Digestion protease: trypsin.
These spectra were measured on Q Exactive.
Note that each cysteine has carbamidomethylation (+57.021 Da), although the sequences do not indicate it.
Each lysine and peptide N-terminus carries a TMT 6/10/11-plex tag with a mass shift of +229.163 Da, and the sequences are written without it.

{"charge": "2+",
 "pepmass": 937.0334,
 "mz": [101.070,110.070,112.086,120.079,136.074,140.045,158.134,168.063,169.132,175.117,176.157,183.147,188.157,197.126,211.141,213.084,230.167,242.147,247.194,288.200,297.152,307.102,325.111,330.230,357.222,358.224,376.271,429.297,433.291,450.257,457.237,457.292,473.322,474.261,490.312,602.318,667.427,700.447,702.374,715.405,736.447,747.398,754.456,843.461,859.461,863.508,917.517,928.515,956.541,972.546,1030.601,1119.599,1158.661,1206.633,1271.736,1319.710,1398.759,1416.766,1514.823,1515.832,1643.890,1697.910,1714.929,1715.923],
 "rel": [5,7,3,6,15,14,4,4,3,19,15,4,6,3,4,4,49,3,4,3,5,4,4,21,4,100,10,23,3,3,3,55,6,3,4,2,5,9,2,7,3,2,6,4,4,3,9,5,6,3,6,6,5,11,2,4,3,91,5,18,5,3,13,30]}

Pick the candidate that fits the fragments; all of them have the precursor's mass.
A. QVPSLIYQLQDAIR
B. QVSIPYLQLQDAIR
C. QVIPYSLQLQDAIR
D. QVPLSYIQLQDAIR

(D)

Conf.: 0.99
Peak assignments: 101.070 (imm. Q), 112.086 (imm. R-17), 136.074 (imm. Y), 169.132 (int VP-28), 175.117 (y1), 183.147 (int PL-28), 197.126 (int VP), 211.141 (int PL), 230.167 (whole tag), 242.147 (int IQ), 288.200 (y2), 330.230 (a1), 358.224 (b1), 429.297 (a2), 457.237 (y4-17), 457.292 (b2), 474.261 (y4), 602.318 (y5), 667.427 (b4), 702.374 (int PLSYIQ), 715.405 (y6), 736.447 (b5-18), 754.456 (b5), 843.461 (y7), 917.517 (b6), 928.515 (prec-17^2+), 956.541 (y8), 1030.601 (b7), 1119.599 (y9), 1158.661 (b8), 1206.633 (y10), 1271.736 (b9), 1319.710 (y11), 1398.759 (y12-18), 1416.766 (y12), 1514.823 (b11), 1515.832 (y13)